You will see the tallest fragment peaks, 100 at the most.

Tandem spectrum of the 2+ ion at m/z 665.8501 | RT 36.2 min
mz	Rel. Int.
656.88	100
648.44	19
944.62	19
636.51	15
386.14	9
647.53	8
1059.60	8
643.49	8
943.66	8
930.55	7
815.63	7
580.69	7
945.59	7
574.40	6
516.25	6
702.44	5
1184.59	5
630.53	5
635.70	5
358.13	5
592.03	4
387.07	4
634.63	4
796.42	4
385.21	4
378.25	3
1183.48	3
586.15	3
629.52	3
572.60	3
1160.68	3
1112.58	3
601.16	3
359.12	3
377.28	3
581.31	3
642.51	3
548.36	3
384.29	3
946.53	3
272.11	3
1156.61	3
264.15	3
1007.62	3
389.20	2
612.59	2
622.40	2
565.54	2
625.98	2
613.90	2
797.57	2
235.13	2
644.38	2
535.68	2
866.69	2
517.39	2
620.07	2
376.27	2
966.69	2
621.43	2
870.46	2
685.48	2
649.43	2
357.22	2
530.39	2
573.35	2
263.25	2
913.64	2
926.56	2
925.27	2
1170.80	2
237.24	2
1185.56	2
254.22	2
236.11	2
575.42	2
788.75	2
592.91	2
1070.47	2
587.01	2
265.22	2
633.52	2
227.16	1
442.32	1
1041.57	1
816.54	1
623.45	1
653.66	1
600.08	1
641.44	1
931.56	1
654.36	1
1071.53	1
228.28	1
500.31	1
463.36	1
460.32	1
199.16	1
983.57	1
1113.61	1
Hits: {"[Carbamidomethyl]-LTEDIQGKVDR": "85%"}
Molecular formula: C55H95N17O21; Monoisotopic mass: 1329.6888 Da; Mass error: -2.4 ppm; Matched intensity: 37%; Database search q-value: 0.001; Observed mass: 1329.686 Da; Residues the ladder does not order: V9-D10
Peaks accounted for: 389.20 (y3 +VDR) | 517.39 (y4 +K) | 574.40 (y5 +G) | 702.44 (y6 +Q) | 815.63 (y7 +I) | 930.55 (y8 +D) | 1059.60 (y9 +E) | 1160.68 (y10 +T) | 516.25 (b4) | 1156.61 (b10) | 796.42 (b7-H2O) | 656.88 (precursor-H2O^2) | 575.42 (y5+i) | 816.54 (y7+i) | 931.56 (y8+i)

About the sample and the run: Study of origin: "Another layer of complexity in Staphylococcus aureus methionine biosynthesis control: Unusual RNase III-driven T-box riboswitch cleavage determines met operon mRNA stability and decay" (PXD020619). Derived from Staphylococcus aureus subsp. aureus str. Newman. Recorded for this sample: strain: Newman; material: cells; medium: chemically defined medium without methionine; treatment: methionine addition after methionine deprivation; dose: 10 mM methionine; time: 60 min after methionine addition; method: Orbitrap Elite, label-free. Digestion of the proteins employed trypsin. The spectra were recorded with CID fragmentation. Fragment tolerance: 0.5 m/z.